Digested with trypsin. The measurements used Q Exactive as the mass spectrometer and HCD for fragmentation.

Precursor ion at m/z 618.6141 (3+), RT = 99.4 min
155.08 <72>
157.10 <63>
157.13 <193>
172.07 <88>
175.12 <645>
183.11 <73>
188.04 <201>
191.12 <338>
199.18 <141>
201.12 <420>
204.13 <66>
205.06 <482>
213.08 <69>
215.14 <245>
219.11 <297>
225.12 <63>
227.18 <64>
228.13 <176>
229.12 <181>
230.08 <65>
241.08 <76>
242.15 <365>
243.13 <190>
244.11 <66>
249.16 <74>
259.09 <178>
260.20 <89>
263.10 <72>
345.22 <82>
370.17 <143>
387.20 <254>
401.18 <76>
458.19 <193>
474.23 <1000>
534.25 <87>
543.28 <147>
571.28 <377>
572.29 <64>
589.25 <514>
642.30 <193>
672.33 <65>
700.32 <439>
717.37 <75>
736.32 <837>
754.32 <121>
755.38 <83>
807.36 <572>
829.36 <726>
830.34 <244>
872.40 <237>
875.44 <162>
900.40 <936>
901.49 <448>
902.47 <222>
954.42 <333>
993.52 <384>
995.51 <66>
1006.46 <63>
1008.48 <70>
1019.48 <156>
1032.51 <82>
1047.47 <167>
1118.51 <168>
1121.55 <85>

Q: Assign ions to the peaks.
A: 175.12 = y1, 387.20 = y3, 474.23 = y4, 589.25 = y5, 736.32 = y6, 807.36 = y7, 954.42 = y8, 401.18 = b3, 458.19 = b4, 571.28 = b5, 700.32 = b6, 829.36 = b7, 900.40 = b8, 1047.47 = b9, 1118.51 = b10, 370.17 = y3-NH3, 543.28 = a5, 672.33 = a6, 872.40 = a8, 1019.48 = a9, 191.12 = int AF-CO, 213.08 = int PD, 215.14 = int IE-CO, 219.11 = int AF, 225.12 = int IE-H2O, 241.08 = int EE-H2O, 243.13 = int IE, 259.09 = int EE, 263.10 = int FD

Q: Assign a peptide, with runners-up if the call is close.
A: REDGIEEAFAFDSPDR (prob. 99%)

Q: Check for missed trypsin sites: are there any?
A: 1 missed: after R1.

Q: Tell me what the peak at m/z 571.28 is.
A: The peak at m/z 571.28 belongs to b5, i.e. the first 5 residues (REDGI), charge 1+.

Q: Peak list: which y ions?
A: y1, y3, y4, y5, y6, y7 and y8.

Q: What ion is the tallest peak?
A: The peak at m/z 474.23 is the ion y4, which here means the last 4 residues (SPDR), charge 1+.